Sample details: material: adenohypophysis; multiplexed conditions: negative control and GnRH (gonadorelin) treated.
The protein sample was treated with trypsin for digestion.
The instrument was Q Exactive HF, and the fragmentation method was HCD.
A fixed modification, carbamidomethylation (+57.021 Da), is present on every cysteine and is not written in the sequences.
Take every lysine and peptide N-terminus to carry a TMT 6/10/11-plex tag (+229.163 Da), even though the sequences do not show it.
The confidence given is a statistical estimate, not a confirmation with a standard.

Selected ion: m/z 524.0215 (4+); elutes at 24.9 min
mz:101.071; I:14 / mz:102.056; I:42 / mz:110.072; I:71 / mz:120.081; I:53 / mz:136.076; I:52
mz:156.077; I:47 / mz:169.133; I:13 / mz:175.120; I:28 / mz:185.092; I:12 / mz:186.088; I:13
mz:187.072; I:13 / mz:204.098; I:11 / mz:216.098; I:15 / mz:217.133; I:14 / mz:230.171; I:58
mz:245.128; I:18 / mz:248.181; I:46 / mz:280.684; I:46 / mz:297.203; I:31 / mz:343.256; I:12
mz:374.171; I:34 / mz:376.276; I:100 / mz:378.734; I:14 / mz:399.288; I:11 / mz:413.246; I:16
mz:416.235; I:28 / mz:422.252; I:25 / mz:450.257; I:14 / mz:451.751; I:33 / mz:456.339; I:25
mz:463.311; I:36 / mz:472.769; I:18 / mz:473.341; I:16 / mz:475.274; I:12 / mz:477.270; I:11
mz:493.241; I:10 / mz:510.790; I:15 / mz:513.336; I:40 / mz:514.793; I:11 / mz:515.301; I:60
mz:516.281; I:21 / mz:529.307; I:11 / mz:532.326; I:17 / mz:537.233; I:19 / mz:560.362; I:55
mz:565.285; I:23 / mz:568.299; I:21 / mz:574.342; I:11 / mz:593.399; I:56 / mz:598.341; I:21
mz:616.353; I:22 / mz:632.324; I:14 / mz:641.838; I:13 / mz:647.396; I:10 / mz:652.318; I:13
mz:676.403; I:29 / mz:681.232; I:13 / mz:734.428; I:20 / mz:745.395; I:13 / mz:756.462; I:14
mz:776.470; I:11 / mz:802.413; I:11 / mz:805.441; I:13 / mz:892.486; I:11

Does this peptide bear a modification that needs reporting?
No, there is none to report.

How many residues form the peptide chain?
Number of residues: 16.

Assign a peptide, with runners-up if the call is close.
DAVTEGNCSPVSSPSK [very strong]

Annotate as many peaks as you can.
376.276 = y1 | 463.311 = y2 | 560.362 = y3 | 280.684 = y3²⁺ | 647.396 = y4 | 734.428 = y5 | 416.235 = b2 | 515.301 = b3 | 616.353 = b4 | 745.395 = b5 | 802.413 = b6 | 598.341 = b4-H2O | 102.056 = imm E | 230.171 = tag ion

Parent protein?
A-kinase anchor protein SPHKAP (Sphkap, P0C6C0), residues 1357 to 1372.

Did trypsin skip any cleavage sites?
None were missed.

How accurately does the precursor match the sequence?
The calculated value is m/z 524.0201, and the resulting error is +2.7 ppm.

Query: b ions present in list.
b2, b3, b4, b5 and b6.